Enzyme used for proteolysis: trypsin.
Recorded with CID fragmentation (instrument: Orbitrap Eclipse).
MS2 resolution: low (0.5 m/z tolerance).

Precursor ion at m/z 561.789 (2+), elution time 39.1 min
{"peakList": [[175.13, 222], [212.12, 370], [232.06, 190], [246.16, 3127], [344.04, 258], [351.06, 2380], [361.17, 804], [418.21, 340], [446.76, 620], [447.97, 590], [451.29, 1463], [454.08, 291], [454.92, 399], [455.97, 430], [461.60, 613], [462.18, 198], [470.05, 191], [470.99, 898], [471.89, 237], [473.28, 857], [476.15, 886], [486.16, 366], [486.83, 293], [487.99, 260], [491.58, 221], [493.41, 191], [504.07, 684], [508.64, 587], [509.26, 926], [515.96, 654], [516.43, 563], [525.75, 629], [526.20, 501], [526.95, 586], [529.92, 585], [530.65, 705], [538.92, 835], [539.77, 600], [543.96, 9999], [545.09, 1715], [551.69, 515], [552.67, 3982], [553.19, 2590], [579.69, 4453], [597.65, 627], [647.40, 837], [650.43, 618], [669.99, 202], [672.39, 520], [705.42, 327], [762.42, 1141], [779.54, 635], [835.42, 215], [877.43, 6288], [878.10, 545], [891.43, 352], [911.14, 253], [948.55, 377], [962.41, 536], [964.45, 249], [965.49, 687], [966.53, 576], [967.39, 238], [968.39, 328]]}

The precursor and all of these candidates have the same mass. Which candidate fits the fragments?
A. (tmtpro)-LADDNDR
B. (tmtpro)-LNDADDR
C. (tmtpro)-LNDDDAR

C.

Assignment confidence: very likely, 90%
Fragment assignments:
ion	m/z
y1	175.13
y2	246.16
y3	361.17
b1	418.21
y4	476.15
p-H2O²⁺	552.67
b3	647.40
y6	705.42
b4	762.42
b5	877.43
b6	948.55